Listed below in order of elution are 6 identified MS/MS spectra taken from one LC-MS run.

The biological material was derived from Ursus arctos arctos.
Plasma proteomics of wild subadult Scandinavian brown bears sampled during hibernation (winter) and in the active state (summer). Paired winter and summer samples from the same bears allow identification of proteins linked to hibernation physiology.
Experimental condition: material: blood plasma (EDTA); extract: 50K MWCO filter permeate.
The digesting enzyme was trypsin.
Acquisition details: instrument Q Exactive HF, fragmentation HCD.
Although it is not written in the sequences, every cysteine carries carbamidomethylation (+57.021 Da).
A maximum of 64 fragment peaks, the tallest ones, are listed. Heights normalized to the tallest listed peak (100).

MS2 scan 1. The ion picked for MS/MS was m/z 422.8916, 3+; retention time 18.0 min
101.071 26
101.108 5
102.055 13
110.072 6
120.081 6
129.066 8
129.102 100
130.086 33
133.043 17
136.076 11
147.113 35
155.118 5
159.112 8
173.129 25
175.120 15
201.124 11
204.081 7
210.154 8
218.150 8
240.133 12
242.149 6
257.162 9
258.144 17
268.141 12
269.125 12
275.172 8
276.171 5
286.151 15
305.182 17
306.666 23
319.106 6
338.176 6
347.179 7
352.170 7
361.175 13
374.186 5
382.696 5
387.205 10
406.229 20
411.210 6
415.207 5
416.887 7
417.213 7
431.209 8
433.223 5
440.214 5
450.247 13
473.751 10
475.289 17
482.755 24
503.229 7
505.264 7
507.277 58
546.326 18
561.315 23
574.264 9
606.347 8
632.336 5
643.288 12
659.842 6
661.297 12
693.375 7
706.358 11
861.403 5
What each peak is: 147.11 [y1+ +K] | 275.17 [y2+ +Q] | 475.29 [y4+ +SL] | 546.33 [y5+ +A] | 706.36 [y6+ +C] | 286.15 [b2+ +ER] | 433.22 [b3+ +F] | 561.32 [b4+ +K] | 361.18 [b5++ +C] | 440.21 [b7++ +AS] | 129.10 [y1-H2O+] | 130.09 [y1-NH3+] | 257.16 [y2-H2O+] | 258.14 [y2-NH3+] | 482.76 [y8-NH3++] | 268.14 [b2-H2O+] | 269.13 [b2-NH3+] | 415.21 [b3-H2O+] | 352.17 [b5-H2O++] | 861.40 [b7-H2O+] | 431.21 [b7-H2O++] | 102.06 [a1+] | 416.89 [prec-H2O+++] | 417.21 [prec-NH3+++] | 319.11 [internal-CAS] | 101.07 [imm(Q)] | 101.11 [imm(K)] | 120.08 [imm(F)] | 133.04 [imm(C(cam))]
Sequence: ERFKCASLQK
Est. probability: 0.99
Chemical formula: C54H91N17O16S

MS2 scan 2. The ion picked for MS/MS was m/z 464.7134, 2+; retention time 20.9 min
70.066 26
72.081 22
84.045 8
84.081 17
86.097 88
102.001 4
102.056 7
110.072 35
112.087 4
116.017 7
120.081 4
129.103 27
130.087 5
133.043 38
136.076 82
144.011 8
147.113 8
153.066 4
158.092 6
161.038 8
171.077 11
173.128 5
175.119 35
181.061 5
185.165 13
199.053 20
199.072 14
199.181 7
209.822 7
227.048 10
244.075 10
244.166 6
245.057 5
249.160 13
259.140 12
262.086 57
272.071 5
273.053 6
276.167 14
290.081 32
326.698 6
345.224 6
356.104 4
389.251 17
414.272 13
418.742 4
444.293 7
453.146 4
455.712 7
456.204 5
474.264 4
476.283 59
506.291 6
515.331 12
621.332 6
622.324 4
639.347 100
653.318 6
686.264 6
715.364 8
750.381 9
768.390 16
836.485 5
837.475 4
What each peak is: 175.12 [y1+ +R] | 276.17 [y2+ +T] | 389.25 [y3+ +L] | 476.28 [y4+ +S] | 639.35 [y5+ +Y] | 768.39 [y6+ +E] | 290.08 [b2+ +CE] | 453.15 [b3+ +Y] | 158.09 [y1-NH3+] | 259.14 [y2-NH3+] | 621.33 [y5-H2O+] | 622.32 [y5-NH3+] | 750.38 [y6-H2O+] | 272.07 [b2-H2O+] | 133.04 [a1+] | 262.09 [a2+] | 455.71 [prec-H2O++] | 456.20 [prec-NH3++] | 84.05 [imm(E-H2O)] | 86.10 [imm(L/I)] | 102.06 [imm(E)] | 112.09 [imm(R-NH3)] | 136.08 [imm(Y)]
Sequence: CEYSLTR
Est. probability: 0.99
Chemical formula: C38H61N11O14S

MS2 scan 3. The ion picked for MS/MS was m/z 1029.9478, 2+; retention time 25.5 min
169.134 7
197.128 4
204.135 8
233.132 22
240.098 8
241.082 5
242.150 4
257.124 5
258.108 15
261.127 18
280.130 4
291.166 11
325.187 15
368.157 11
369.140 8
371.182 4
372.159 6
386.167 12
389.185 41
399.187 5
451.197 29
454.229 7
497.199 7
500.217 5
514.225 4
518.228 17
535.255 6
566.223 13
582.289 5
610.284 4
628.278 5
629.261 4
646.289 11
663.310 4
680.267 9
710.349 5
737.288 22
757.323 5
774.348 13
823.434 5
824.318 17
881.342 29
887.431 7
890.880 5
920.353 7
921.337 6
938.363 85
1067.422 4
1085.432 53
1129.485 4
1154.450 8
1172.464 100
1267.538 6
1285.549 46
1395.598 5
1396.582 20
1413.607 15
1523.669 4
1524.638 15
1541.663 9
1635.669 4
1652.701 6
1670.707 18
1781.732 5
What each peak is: 204.14 [y2+ +GK] | 291.17 [y3+ +S] | 451.20 [y4+ +C] | 566.22 [y5+ +D] | 680.27 [y6+ +N] | 737.29 [y7+ +G] | 824.32 [y8+ +S] | 881.34 [y9+ +G] | 938.36 [y10+ +G] | 1085.43 [y11+ +F] | 1172.46 [y12+ +S] | 1285.55 [y13+ +L] | 1413.61 [y14+ +Q] | 1541.66 [y15+ +Q] | 1670.71 [y16+ +E] | 261.13 [b2+ +M(+15.99)L] | 389.19 [b3+ +Q] | 518.23 [b4+ +E] | 646.29 [b5+ +Q] | 774.35 [b6+ +Q] | 887.43 [b7+ +L] | 920.35 [y10-H2O+] | 921.34 [y10-NH3+] | 1067.42 [y11-H2O+] | 1154.45 [y12-H2O+] | 1267.54 [y13-H2O+] | 1395.60 [y14-H2O+] | 1396.58 [y14-NH3+] | 1524.64 [y15-NH3+] | 1652.70 [y16-H2O+] | 1781.73 [y17-NH3+] | 890.88 [y17-H2O++] | 197.13 [b2-CH4SO+] | 325.19 [b3-CH4SO+] | 372.16 [b3-NH3+] | 454.23 [b4-CH4SO+] | 500.22 [b4-H2O+] | 582.29 [b5-CH4SO+] | 628.28 [b5-H2O+] | 629.26 [b5-NH3+] | 710.35 [b6-CH4SO+] | 757.32 [b6-NH3+] | 823.43 [b7-CH4SO+] | 233.13 [a2+] | 240.10 [internal-QE-H2O] | 242.15 [internal-LQ] | 257.12 [internal-QQ] | 258.11 [internal-QE] | 368.16 [internal-QEQ-H2O] | 386.17 [internal-QEQ] | 514.23 [internal-QEQQ]
Sequence: M(+15.99)LQEQQLSFGGSGNDCSGK
Est. probability: 0.99
Chemical formula: C82H131N25O33S2

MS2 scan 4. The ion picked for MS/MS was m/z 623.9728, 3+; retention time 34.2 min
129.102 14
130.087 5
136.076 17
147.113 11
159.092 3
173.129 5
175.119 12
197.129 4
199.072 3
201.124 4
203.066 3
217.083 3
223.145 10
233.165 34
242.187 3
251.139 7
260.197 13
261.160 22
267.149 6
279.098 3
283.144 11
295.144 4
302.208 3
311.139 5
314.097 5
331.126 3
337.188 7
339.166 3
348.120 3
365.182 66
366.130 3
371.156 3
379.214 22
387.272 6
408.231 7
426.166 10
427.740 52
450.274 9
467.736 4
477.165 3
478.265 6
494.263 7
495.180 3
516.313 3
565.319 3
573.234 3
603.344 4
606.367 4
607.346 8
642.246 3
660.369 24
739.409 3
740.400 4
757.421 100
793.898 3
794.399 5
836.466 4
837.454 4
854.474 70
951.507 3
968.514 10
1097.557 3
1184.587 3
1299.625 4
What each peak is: 175.12 [y1+ +R] | 387.27 [y3+ +VI] | 516.31 [y4+ +E] | 603.34 [y5+ +S] | 660.37 [y6+ +G] | 757.42 [y7+ +P] | 379.21 [y7++] | 854.47 [y8+ +P] | 427.74 [y8++] | 968.51 [y9+ +N] | 1097.56 [y10+ +E] | 1184.59 [y11+ +S] | 1299.63 [y12+ +D] | 261.16 [b2+ +IF] | 408.23 [b3+ +F] | 739.41 [y7-H2O+] | 740.40 [y7-NH3+] | 836.47 [y8-H2O+] | 837.45 [y8-NH3+] | 233.17 [a2+] | 199.07 [internal-SE-H2O] | 203.07 [internal-DS] | 217.08 [internal-SE] | 267.15 [internal-FF-CO] | 279.10 [internal-YD] | 283.14 [internal-FY-CO] | 295.14 [internal-FF] | 311.14 [internal-FY] | 331.13 [internal-SEN] | 339.17 [internal-PPGS] | 348.12 [internal-YDS-H2O] | 366.13 [internal-YDS] | 371.16 [internal-PGSE] | 426.17 [internal-FYD] | 573.23 [internal-FFYD] | 136.08 [imm(Y)]
Sequence: IFFYDSENPPGSEVIR
Est. probability: 0.99
Chemical formula: C86H124N20O27 | Protein match: Paraoxonase (PON1, A0A452QQ23)

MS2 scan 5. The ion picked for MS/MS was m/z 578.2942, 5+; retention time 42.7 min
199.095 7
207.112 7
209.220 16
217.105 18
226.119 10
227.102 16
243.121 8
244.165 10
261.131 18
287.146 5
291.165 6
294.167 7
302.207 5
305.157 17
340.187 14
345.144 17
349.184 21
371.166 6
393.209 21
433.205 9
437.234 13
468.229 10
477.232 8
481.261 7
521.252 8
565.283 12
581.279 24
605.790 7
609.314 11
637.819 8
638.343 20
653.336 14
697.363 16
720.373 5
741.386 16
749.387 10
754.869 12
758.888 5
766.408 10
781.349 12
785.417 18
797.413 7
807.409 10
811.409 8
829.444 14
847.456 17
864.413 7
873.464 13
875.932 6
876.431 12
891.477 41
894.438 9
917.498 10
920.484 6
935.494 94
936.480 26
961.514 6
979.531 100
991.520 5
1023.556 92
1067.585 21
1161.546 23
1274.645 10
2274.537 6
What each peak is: 291.17 [y3+ +GSK] | 638.34 [y6+ +FSL] | 766.41 [y7+ +Q] | 605.79 [b10++] | 754.87 [b13++ +IQG] | 811.41 [b14++ +L] | 875.93 [b15++ +E] | 749.39 [y7-NH3+]
Sequence: SHELHLNNHQIQGLEEELQFSLGSK
Est. probability: 0.90
Chemical formula: C125H195N37O42

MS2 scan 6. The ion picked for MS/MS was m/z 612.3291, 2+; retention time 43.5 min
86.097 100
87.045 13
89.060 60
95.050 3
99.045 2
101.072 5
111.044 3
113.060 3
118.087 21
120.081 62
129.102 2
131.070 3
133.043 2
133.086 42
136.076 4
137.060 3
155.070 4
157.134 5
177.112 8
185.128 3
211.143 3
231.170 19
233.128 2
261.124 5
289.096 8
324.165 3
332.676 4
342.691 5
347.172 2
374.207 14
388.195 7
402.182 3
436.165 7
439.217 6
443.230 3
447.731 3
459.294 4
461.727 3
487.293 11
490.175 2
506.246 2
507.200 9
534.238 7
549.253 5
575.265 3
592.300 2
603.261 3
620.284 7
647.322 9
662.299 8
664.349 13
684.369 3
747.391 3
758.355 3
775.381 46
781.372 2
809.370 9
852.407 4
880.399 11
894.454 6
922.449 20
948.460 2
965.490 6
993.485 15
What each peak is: 118.09 [y1+ +V] | 231.17 [y2+ +I] | 211.14 [b2+ +LP] | 374.21 [b3+ +Y] | 487.29 [b4+ +I] | 647.32 [b5+ +C] | 775.38 [b6+ +Q] | 922.45 [b7+ +F] | 993.49 [b8+ +A] | 758.36 [b6-NH3+] | 459.29 [a4+] | 747.39 [a6+] | 894.45 [a7+] | 965.49 [a8+] | 157.13 [internal-AI-CO] | 185.13 [internal-AI] | 233.13 [internal-PY-CO] | 261.12 [internal-PY] | 289.10 [internal-CQ] | 347.17 [internal-QFA] | 402.18 [internal-ICQ] | 436.17 [internal-CQF] | 507.20 [internal-CQFA] | 534.24 [internal-PYIC] | 549.25 [internal-ICQF] | 662.30 [internal-PYICQ] | 809.37 [internal-PYICQF] | 86.10 [imm(L/I)] | 101.07 [imm(Q)] | 120.08 [imm(F)] | 133.04 [imm(C(cam))] | 136.08 [imm(Y)]
Sequence: LPYICQFAIV
Est. probability: 0.99
Chemical formula: C59H90N12O14S | Protein match: Tetranectin (CLEC3B, A0A384D5Y5)